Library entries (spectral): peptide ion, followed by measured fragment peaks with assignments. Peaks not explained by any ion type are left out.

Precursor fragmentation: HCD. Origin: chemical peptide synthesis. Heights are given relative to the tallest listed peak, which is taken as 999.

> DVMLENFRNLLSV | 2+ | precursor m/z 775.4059
{118.0864, 59} <y1>
{187.1077, 264} <a2>
{201.1233, 148} <internal LS>
{205.1182, 965} <y2>
{215.1026, 388} <b2>
{217.1371, 35} <internal ML-CO>
{243.1339, 31} <internal LE>
{245.1318, 45} <internal ML>
{300.1914, 38} <y3-H2O>
{318.2022, 182} <y3>
{346.1429, 555} <b3>
{374.1741, 51} <internal MLE>
{431.2323, 45} <a4>
{459.2270, 215} <b4>
{560.2665, 529} <b9²⁺>
{588.2699, 107} <b5>
{608.2922, 67} <b10-NH3²⁺>
{616.8082, 999} <b10²⁺>
{659.3531, 91} <y11-H2O²⁺>
{664.3446, 31} <b11-H2O²⁺>
{664.8394, 63} <b11-NH3²⁺>
{668.3585, 69} <y11²⁺>
{673.3505, 156} <b11²⁺>
{701.4301, 152} <y6>
{707.8611, 79} <b12-H2O²⁺>
{708.3582, 123} <b12-NH3²⁺>
{716.8661, 195} <b12²⁺>
{766.4009, 158} <p-H2O²⁺>
{848.4995, 109} <y7>
{849.3812, 60} <b7>
{962.5417, 301} <y8>
{1005.4823, 96} <b8>
{1073.5748, 32} <y9-H2O>
{1074.5658, 40} <y9-NH3>
{1091.5851, 381} <y9>
{1119.5254, 358} <b9>
{1204.6704, 224} <y10>
{1215.5841, 33} <b10-NH3>
{1232.6095, 658} <b10>
{1335.7083, 83} <y11>
{1345.6936, 602} <b11>
Match confidence: high, 99%

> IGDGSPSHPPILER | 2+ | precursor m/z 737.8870
{110.0715, 128} <immonium H>
{157.0959, 18} <internal SP-CO>
{171.1127, 23} <b2>
{175.1188, 124} <y1>
{185.0905, 18} <internal SP>
{195.1128, 17} <internal PP>
{258.1460, 17} <a3>
{260.0873, 23} <internal DGS>
{286.1393, 23} <b3>
{304.1399, 38} <internal PSH-H2O>
{308.1973, 23} <internal PPI>
{317.1110, 48} <internal GDGS>
{322.1513, 37} <internal PSH>
{412.1837, 19} <b5-H2O>
{417.2452, 36} <y3>
{421.2811, 34} <internal PPIL>
{422.2445, 24} <y7-H2O²⁺>
{430.1902, 19} <b5>
{431.2491, 58} <y7²⁺>
{523.2953, 80} <y9²⁺>
{530.3362, 18} <y4>
{550.3243, 40} <internal PPILE>
{566.8069, 17} <y10²⁺>
{586.3070, 19} <b12²⁺>
{595.3221, 39} <y11²⁺>
{627.3832, 145} <y5>
{681.3426, 30} <y13²⁺>
{706.4277, 29} <y6-H2O>
{707.4127, 106} <y6-NH3>
{723.3411, 80} <a8>
{724.4363, 999} <y6>
{728.8782, 18} <p-H2O²⁺>
{733.3264, 46} <b8-H2O>
{751.3357, 61} <b8>
{861.4976, 93} <y7>
{948.5302, 81} <y8>
{1045.5795, 272} <y9>
{1189.6433, 27} <y11>
Match confidence: high, 99%

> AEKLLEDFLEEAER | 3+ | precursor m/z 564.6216
{120.0811, 392} <immonium F>
{173.0923, 56} <a2>
{175.1192, 138} <y1>
{201.0873, 61} <b2>
{215.1394, 46} <internal LE-CO>
{233.1651, 50} <internal FL-CO>
{235.1079, 48} <internal DF-CO>
{241.0822, 31} <internal EE-H2O>
{243.1343, 59} <internal LE>
{245.0757, 16} <internal ED>
{259.0933, 18} <internal EE>
{261.1605, 22} <internal FL>
{263.1029, 29} <internal DF>
{287.1344, 21} <y2-NH3>
{304.1619, 73} <y2>
{308.1400, 16} <y5-H2O²⁺>
{329.1817, 21} <b3>
{358.1687, 32} <y3-NH3>
{373.6881, 30} <y6²⁺>
{375.1990, 265} <y3>
{392.1460, 15} <internal EDF>
{400.2141, 47} <b7²⁺>
{424.2560, 36} <b4-H2O>
{442.2676, 66} <b4>
{484.3156, 21} <internal EKLL>
{486.2311, 54} <y4-H2O>
{504.2419, 474} <y4>
{555.3526, 67} <b5>
{615.2739, 136} <y5-H2O>
{633.2843, 999} <y5>
{684.3954, 53} <b6>
{746.3741, 318} <y6>
{781.4104, 25} <b7-H2O>
{799.4212, 207} <b7>
{893.4392, 33} <y7>
{918.4923, 21} <a8>
{928.4783, 37} <b8-H2O>
{946.4893, 179} <b8>
{1008.4655, 21} <y8>
{1059.5746, 20} <b9>
Match confidence: high, 99%